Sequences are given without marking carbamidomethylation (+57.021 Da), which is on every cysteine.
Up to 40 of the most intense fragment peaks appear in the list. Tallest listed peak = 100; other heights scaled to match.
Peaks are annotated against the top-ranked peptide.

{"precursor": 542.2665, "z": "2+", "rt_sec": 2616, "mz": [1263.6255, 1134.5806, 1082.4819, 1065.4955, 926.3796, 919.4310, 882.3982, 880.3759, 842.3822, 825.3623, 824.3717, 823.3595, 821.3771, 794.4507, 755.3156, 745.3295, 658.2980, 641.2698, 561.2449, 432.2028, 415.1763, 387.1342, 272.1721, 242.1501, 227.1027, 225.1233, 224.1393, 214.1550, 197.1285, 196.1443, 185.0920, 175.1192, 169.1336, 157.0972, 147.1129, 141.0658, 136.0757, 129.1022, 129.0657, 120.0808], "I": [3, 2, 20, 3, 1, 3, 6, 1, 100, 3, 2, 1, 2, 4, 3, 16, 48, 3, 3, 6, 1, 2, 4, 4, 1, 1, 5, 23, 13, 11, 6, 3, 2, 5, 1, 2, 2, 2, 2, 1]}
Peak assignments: y1+ 175.1192, y2+ 272.1721, y3+ 432.2028, y4+ 561.2449, y5+ 658.2980, y6+ 745.3295, y7+ 842.3822, b2+ 242.1501, y3-NH3+ 415.1763, y5-NH3+ 641.2698, y7-H2O+ 824.3717, y7-NH3+ 825.3623, b2-H2O+ 224.1393, b2-NH3+ 225.1233, a2+ 214.1550, int PS-CO 157.0972, int PS 185.0920, int PE 227.1027, int PEC 387.1342
Top hit: QLPSPECPR, very strong
Modified residues: only the fixed ones | Molecular formula: C45H74N14O15S | Precursor mass error: +0.5 ppm | Cleavages seen: 7 of 8 | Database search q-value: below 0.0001 | Residues whose order the peaks leave open: Q1-L2

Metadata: The sample: organism: Cuerna striata; material: spermatostyles (pooled from several males); extract: SDS-PAGE gel slice, in-gel tryptic digest; fraction: gel slice 3. Protease used: trypsin. Instrument of acquisition: Orbitrap Fusion Lumos.